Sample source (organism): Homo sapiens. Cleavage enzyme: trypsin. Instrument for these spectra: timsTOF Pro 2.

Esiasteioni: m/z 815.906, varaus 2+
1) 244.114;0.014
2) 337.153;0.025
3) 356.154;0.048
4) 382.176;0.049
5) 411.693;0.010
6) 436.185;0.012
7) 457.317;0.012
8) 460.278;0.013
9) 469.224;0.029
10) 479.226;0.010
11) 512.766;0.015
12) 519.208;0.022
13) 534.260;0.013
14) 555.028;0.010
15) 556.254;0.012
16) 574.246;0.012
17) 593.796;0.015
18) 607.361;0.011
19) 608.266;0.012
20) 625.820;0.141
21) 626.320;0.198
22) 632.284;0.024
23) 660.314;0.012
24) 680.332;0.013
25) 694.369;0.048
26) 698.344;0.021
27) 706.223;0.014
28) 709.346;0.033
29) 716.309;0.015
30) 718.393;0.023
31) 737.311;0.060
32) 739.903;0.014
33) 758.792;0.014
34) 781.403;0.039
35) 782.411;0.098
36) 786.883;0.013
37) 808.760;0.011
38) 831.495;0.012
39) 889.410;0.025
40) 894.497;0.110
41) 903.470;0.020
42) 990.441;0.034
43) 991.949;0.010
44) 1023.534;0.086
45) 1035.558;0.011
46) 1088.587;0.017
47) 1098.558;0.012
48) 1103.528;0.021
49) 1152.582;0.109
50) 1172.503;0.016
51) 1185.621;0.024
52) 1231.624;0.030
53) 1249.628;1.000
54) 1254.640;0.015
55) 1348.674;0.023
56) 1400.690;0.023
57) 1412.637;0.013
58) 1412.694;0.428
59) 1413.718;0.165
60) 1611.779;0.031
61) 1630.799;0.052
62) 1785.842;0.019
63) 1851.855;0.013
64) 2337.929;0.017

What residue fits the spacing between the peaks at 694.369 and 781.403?
The interval measures 87.034 and matches serine (S), residue mass 87.032.

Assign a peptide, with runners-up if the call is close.
#1 AFYPEEISSM[Oxidation]VLTK	99%

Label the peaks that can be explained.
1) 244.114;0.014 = none
2) 337.153;0.025 = none
3) 356.154;0.048 = none
4) 382.176;0.049 = b3
5) 411.693;0.010 = none
6) 436.185;0.012 = none
7) 457.317;0.012 = none
8) 460.278;0.013 = none
9) 469.224;0.029 = internal PEEI
10) 479.226;0.010 = b4
11) 512.766;0.015 = none
12) 519.208;0.022 = internal YPEE
13) 534.260;0.013 = none
14) 555.028;0.010 = none
15) 556.254;0.012 = none
16) 574.246;0.012 = none
17) 593.796;0.015 = none
18) 607.361;0.011 = none
19) 608.266;0.012 = b5
20) 625.820;0.141 = none
21) 626.320;0.198 = none
22) 632.284;0.024 = none
23) 660.314;0.012 = none
24) 680.332;0.013 = none
25) 694.369;0.048 = y6
26) 698.344;0.021 = y12-NH3²⁺
27) 706.223;0.014 = none
28) 709.346;0.033 = none
29) 716.309;0.015 = none
30) 718.393;0.023 = none
31) 737.311;0.060 = b6
32) 739.903;0.014 = none
33) 758.792;0.014 = none
34) 781.403;0.039 = y7
35) 782.411;0.098 = none
36) 786.883;0.013 = none
37) 808.760;0.011 = none
38) 831.495;0.012 = none
39) 889.410;0.025 = none
40) 894.497;0.110 = y8
41) 903.470;0.020 = none
42) 990.441;0.034 = none
43) 991.949;0.010 = none
44) 1023.534;0.086 = y9
45) 1035.558;0.011 = none
46) 1088.587;0.017 = none
47) 1098.558;0.012 = none
48) 1103.528;0.021 = none
49) 1152.582;0.109 = y10
50) 1172.503;0.016 = none
51) 1185.621;0.024 = none
52) 1231.624;0.030 = y11-H2O
53) 1249.628;1.000 = y11
54) 1254.640;0.015 = none
55) 1348.674;0.023 = none
56) 1400.690;0.023 = none
57) 1412.637;0.013 = none
58) 1412.694;0.428 = y12
59) 1413.718;0.165 = none
60) 1611.779;0.031 = none
61) 1630.799;0.052 = precursor
62) 1785.842;0.019 = none
63) 1851.855;0.013 = none
64) 2337.929;0.017 = none

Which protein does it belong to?
Heat shock 70 kDa protein 1-like (HSPA1L, P34931), residues 115 to 128; the same sequence is also encoded elsewhere (other genes: 1).

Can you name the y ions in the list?
y6, y7, y8, y9, y10, y11 and y12.

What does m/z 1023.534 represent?
That's y9 at m/z 1023.534, in other words the last 9 residues (EISSMVLTK), charge 1+.

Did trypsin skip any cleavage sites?
None.